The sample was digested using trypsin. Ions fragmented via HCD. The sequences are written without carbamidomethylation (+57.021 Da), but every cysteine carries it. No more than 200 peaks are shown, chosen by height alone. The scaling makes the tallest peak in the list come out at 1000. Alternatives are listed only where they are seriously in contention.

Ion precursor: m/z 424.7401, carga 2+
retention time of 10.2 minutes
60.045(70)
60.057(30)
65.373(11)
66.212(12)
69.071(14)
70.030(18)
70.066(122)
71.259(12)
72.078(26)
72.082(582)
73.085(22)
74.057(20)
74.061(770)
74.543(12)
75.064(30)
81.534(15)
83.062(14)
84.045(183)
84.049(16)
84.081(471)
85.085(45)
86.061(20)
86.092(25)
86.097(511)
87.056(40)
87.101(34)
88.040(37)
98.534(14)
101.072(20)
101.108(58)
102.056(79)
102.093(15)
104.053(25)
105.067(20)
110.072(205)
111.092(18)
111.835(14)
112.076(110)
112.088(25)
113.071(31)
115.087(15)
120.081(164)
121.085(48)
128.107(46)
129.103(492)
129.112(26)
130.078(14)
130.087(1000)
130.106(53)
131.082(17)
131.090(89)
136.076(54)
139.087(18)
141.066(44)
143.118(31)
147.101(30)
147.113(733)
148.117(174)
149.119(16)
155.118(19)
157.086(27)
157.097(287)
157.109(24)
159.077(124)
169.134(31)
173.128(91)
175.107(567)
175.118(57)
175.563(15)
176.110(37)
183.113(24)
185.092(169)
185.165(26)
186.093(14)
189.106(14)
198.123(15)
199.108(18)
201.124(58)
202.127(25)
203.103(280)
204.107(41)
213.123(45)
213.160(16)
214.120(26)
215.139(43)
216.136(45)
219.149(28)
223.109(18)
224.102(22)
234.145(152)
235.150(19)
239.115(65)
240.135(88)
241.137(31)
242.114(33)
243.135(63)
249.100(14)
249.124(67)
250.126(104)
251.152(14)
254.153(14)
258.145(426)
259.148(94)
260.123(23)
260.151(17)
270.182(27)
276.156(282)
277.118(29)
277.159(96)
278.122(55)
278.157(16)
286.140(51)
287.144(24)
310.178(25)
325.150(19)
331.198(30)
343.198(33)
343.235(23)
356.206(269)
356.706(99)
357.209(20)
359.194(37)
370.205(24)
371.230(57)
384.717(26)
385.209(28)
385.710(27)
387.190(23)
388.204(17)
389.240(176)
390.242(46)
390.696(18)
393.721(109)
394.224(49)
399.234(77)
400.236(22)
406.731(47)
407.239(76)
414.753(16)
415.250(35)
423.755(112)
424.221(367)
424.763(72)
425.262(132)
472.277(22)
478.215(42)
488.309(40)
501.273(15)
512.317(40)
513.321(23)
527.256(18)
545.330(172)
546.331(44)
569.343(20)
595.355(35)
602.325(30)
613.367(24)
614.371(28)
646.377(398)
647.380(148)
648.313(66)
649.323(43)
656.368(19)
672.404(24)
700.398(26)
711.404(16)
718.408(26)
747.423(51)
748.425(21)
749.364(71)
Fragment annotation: y1 +K at 147.11 | y2 +E at 276.16 | y3 +I at 389.24 | y4 +V at 488.31 | y5 +G at 545.33 | y6 +T at 646.38 | y7 +T at 747.42 | b2 +TT at 203.10 | y1-H2O at 129.10 | y1-NH3 at 130.09 | y2-H2O at 258.15 | y3-H2O at 371.23 | b2-H2O at 185.09 | b3-H2O at 286.14 | a1 at 74.06 | a2 at 175.11 | internal-TG-CO at 131.08 | internal-TG-H2O at 141.07 | internal-GV at 157.10 | internal-TG at 159.08 | internal-VI-CO at 185.17 | internal-VI at 213.16 | internal-IE-CO at 215.14 | internal-TTG-H2O at 242.11 | internal-IE at 243.14 | internal-TTG at 260.12 | internal-GVI at 270.18 | internal-TTGV at 359.19 | imm V at 72.08 | imm E-H2O at 84.05 | imm K-NH3 at 84.08 | imm L/I at 86.10 | imm K at 101.11 | imm E at 102.06 | imm V iso1 at 73.09 | a1 iso1 at 75.06 | imm K-NH3 iso1 at 85.09 | imm L/I iso1 at 87.10 | y1-NH3 iso1 at 131.09 | y1 iso1 at 148.12 | y1 iso2 at 149.12 | a2 iso1 at 176.11 | b2 iso1 at 204.11 | y2-H2O iso1 at 259.15 | y2-H2O iso2 at 260.15 | y2 iso1 at 277.16 | y3 iso1 at 390.24 | y5 iso1 at 546.33 | y6 iso1 at 647.38 | y7 iso1 at 748.43
Peptide matches:
#1 TTTGVIEK	very strong
Modifications: none
Monoisotopic mass: 847.4651 Da
Mass error: +0.6 ppm